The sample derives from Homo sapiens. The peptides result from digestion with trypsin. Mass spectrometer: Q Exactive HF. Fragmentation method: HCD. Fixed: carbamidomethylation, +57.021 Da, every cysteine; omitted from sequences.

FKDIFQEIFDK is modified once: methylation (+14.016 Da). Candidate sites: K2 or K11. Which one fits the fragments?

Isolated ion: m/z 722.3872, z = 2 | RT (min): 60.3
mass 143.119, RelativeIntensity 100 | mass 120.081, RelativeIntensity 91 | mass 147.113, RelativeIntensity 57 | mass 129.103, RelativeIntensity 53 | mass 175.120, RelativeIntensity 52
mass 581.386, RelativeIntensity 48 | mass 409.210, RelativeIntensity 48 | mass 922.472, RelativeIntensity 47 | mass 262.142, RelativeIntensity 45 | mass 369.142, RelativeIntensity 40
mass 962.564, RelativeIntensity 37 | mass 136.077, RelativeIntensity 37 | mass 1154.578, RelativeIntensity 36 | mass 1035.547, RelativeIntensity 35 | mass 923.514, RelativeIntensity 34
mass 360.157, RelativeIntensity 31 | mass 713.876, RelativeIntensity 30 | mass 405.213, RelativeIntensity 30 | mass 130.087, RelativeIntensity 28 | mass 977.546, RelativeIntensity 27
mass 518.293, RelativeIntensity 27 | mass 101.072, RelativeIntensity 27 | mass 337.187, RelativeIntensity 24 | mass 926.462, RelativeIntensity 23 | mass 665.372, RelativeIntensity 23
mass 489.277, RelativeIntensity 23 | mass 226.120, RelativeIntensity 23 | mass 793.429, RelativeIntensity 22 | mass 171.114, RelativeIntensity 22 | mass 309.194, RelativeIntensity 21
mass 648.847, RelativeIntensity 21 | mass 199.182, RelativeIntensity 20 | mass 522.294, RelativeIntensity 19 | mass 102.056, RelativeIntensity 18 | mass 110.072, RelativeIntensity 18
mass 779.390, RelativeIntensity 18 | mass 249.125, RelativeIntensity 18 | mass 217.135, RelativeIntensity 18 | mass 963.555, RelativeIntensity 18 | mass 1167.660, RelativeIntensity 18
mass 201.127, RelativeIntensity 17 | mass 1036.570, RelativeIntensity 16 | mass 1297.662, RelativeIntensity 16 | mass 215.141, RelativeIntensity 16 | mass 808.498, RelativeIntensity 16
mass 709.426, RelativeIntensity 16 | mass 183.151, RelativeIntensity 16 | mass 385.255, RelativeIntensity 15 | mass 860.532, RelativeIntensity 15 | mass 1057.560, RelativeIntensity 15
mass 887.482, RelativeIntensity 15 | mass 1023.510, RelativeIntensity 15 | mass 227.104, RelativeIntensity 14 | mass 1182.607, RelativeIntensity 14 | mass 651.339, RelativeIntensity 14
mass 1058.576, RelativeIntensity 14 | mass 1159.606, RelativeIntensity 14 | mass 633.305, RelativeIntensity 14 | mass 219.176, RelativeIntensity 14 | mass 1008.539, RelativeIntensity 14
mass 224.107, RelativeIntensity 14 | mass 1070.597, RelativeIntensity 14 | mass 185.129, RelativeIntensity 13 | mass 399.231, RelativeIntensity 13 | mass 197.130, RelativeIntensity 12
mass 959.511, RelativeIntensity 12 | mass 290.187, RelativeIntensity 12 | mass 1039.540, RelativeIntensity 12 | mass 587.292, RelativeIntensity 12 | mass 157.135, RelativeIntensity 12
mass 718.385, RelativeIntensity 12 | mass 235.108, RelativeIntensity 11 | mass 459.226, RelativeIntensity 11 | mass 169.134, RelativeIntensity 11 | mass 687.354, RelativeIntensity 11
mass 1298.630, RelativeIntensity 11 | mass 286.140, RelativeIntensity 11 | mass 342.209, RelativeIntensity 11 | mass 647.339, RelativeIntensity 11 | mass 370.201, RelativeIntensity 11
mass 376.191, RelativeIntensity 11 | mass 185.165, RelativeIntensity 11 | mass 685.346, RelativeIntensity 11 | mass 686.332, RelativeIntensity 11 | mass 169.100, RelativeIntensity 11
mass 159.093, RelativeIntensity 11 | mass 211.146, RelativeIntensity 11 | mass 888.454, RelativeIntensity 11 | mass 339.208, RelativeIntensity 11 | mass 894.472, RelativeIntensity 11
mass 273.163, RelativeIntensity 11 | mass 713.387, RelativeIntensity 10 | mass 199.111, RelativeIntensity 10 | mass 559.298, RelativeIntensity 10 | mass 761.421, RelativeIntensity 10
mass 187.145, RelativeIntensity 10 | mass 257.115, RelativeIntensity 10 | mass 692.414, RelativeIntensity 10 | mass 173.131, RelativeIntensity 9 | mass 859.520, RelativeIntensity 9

The modification is placed on K2, which gives FK(me)DIFQEIFDK. K2 accounts for y1 at 147.113, y2 at 262.142 and y3 at 409.210, which K11 cannot do.

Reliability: highly likely, 90%
Matched peaks: 101.072 [Q immonium], 102.056 [E immonium], 120.081 [F immonium], 129.103 [y1-H2O], 130.087 [y1-NH3], 147.113 [y1], 262.142 [y2], 273.163 [b2-NH3], 290.187 [b2], 376.191 [int DIF], 405.213 [b3], 409.210 [y3], 518.293 [b4], 522.294 [y4], 648.847 [y10++], 651.339 [y5], 665.372 [b5], 713.387 [p-H2O++], 713.876 [p-NH3++], 779.390 [y6], 793.429 [b6], 894.472 [a7], 922.472 [b7], 926.462 [y7], 1035.547 [b8], 1039.540 [y8], 1154.578 [y9], 1182.607 [b9], 1297.662 [b10]